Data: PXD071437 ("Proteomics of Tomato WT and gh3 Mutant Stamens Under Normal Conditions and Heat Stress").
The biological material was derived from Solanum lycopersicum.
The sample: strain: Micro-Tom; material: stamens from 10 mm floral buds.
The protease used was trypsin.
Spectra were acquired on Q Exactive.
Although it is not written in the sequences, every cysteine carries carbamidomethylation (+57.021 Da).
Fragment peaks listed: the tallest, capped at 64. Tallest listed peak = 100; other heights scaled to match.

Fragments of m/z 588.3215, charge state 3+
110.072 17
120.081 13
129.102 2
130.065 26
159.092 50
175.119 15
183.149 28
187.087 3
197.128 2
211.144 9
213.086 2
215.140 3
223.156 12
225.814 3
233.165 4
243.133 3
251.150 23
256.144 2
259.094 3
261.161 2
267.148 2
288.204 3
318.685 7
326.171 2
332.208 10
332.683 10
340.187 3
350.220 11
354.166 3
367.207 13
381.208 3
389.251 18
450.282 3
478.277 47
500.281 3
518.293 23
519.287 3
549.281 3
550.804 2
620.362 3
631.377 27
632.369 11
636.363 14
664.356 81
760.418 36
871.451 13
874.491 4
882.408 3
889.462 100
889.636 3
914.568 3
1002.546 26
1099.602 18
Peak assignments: immonium H (110.072), immonium W (159.092), y1+ (175.119), internal PI-CO (183.149), internal TL-H2O (197.128), internal PI (211.144), internal TL (215.140), a2+ (223.156), internal IE (243.133), b2+ (251.150), internal EE (259.094), y2+ (288.204), b3-H2O+ (332.208), b5++ (332.683), internal PIE (340.187), b3+ (350.220), b6++ (381.208), y3+ (389.251), a4+ (450.282), b4+ (478.277), y4-H2O+ (500.281), y4+ (518.293), y5+ (631.377), a5+ (636.363), b5+ (664.356), y6+ (760.418), y7-H2O+ (871.451), b7+ (874.491), y7+ (889.462), y8+ (1002.546), y9+ (1099.602)
Top hit: HLVQWPIEELETLR (99%)
Modifications: none
Precursor error: +0.7 ppm
Explained intensity: 84%
Cleavages seen: 12 of 13
Species: Solanum lycopersicum
Order taken from the database: H1-L2